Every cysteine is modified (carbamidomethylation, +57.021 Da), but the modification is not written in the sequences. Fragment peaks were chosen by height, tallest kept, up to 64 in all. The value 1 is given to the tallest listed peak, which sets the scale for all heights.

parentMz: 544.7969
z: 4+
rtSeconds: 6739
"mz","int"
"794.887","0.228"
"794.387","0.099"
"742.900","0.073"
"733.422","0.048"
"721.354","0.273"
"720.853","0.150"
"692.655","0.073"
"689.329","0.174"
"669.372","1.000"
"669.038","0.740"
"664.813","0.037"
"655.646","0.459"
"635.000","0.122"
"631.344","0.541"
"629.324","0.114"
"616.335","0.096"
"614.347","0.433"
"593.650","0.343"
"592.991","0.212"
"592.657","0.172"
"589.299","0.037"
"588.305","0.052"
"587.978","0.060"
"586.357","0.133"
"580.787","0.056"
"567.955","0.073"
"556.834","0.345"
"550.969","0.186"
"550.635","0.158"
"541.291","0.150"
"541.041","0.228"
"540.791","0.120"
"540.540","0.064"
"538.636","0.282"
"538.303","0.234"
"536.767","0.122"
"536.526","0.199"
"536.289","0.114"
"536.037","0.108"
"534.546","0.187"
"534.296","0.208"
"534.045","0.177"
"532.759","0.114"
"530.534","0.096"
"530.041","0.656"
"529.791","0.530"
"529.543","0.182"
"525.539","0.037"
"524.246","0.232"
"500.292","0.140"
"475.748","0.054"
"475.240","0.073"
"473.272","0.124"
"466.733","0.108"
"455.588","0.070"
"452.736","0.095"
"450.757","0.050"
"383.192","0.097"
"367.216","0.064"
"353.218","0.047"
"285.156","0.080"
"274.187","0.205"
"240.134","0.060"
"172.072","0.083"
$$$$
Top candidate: [Carbamyl]-QILEREHDLVLPMREVR
Probability correct: 0.85
PTMs: carbamylation on the N-terminus | Calculated mass: 2175.1583 Da | Mass error: +0.1 ppm | Share of listed intensity explained: 47% | Bonds covered: 10 of 16 | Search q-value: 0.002 | Taxon: Mus musculus | Precursor neutral mass: 2175.158 Da
Fragment matches: b1 172.07, y2 274.19, b2 285.16, y7++ 450.76, y11+++ 455.59, b7-NH3++ 466.73, y8++ 500.29, b8-NH3++ 524.25, b8++ 532.76, parent-NH3++++ 540.54, parent-NH3++++ isotope 540.79, parent-NH3++++ 2nd isotope 541.04, parent-NH3++++ 3rd isotope 541.29, y13+++ 550.64, y13+++ isotope 550.97, y9++ 556.83, b9-NH3++ 580.79, b9++ 589.30, y14+++ 593.65, y10++ 614.35, y15+++ 631.34, b15+++ 635.00, y16+++ 669.04, y16+++ isotope 669.37

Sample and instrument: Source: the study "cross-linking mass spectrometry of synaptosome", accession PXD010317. Organism of origin: Mus musculus. Protease: trypsin. Fragmentation: CID; instrument: LTQ Orbitrap Elite.